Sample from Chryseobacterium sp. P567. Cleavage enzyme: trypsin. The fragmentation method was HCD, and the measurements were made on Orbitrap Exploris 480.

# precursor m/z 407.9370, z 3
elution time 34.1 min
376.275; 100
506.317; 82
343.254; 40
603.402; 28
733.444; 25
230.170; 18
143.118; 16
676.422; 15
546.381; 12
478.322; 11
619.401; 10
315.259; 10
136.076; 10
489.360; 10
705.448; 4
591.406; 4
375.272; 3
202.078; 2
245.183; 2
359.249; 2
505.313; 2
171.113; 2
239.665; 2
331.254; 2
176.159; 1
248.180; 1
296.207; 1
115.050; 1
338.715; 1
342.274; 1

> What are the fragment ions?
internal GG at 115.050; Imm-Y at 136.076; internal IG-CO at 143.118; internal IG at 171.113; whole tag at 230.170; y2²⁺ at 245.183; a1 at 315.259; b1 at 343.254; y1-NH3 at 359.249; y1 at 376.275; a2 at 478.322; y2 at 489.360; b2 at 506.317; y3 at 546.381; a3 at 591.406; y4 at 603.402; b3 at 619.401; b4 at 676.422; a5 at 705.448; b5 at 733.444

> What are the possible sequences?
(+229.16)-LYIGGIK(+229.16), probability 0.99

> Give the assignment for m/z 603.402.
That peak, m/z 603.402, is y4: the last 4 residues (GGIK), charge 1+.

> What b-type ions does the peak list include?
b1, b2, b3, b4 and b5.

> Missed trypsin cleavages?
Missed cleavages: none.